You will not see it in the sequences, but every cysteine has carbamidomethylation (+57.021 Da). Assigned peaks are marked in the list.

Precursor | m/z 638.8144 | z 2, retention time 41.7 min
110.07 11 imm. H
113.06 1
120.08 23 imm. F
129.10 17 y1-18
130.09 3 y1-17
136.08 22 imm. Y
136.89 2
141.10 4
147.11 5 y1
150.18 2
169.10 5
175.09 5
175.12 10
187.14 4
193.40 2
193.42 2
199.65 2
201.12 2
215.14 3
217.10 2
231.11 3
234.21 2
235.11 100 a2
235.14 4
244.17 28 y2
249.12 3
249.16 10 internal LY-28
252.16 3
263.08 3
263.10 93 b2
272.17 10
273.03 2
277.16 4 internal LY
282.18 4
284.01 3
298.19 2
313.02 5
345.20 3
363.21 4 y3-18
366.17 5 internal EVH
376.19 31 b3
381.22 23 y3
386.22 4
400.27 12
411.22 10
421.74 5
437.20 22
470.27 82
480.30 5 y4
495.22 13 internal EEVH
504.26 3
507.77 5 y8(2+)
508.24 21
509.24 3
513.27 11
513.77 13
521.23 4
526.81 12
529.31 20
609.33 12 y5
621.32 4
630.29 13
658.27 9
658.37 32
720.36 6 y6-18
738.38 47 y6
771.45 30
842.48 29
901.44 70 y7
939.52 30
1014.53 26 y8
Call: DFLYEEVHPK
Chance of being right: 99%
Elemental formula: C60H85N13O18
Bonds covered: 8 of 9
Species: Homo sapiens
Neutral mass: 1275.614 Da

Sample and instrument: Sampled organism(s): Homo sapiens. MS2 fragmentation method: HCD.